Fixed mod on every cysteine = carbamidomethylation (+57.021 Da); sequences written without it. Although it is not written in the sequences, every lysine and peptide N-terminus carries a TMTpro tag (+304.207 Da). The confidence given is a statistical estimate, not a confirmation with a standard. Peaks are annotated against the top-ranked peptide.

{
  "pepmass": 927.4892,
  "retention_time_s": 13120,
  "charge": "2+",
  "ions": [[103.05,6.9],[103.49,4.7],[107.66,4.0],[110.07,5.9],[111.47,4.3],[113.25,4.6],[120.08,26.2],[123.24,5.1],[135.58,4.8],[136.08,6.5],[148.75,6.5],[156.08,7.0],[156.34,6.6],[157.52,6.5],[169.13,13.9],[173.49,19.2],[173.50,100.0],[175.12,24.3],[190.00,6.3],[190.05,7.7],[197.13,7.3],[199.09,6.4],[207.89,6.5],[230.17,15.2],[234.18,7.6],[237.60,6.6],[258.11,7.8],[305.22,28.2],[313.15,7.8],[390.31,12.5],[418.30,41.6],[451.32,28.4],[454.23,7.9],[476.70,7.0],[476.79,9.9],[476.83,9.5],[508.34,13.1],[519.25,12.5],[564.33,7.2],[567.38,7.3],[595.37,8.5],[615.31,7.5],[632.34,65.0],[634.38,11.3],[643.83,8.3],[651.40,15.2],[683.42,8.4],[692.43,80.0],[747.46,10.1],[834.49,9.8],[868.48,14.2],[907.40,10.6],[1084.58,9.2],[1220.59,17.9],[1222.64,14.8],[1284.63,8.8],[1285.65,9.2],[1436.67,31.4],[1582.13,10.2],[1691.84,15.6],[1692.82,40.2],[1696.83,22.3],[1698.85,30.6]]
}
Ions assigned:
mz,ion
175.12,y1
519.25,y5
632.34,y6
907.40,y8
1220.59,y11
1436.67,y13
418.30,b1
634.38,b3
747.46,b4
834.49,b5
1222.64,b8
615.31,y6-NH3
390.31,a1
305.22,cleaved tag
Proposed peptides:
1) ISELSLCDLAGSER (0.99)
PTMs: only the fixed ones
Elemental formula: C71[13C]7H133N19[15N]2O28S
Calculated mass: 1852.9525 Da
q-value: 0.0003
Protein match: Kinesin-like protein KIF20A (Kif20a, P97329)
Protein positions: 400-413
Order not fixed by the main ion series: S2-E3, C7-D8, A10-E13

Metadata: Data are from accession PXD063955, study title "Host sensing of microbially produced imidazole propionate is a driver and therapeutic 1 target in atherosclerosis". The analysed material came from Mus musculus. enzyme=trypsin. Recorded with HCD fragmentation (instrument: Orbitrap Fusion).